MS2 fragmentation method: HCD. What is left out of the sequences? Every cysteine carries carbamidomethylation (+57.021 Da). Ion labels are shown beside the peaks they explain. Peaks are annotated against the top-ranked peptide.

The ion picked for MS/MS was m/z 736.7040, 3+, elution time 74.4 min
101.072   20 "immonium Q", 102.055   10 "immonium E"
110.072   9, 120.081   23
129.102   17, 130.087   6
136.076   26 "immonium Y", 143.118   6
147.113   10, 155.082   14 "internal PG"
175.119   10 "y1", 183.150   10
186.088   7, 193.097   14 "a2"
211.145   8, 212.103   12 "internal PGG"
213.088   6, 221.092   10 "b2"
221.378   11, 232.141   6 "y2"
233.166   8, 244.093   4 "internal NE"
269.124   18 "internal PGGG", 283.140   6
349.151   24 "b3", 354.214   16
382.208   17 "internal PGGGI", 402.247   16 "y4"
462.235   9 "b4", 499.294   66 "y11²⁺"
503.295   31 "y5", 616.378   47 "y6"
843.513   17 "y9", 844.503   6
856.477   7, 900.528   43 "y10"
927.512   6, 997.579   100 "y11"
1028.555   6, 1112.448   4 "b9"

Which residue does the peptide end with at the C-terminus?
R, that is, arginine.

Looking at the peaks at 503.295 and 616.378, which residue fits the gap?
Gap of 113.083 observed, consistent with residue mass 113.084 for leucine or isoleucine (L/I).

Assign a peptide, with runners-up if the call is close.
* GYQLYDNEEVPGGGIITGIGR, probability 99%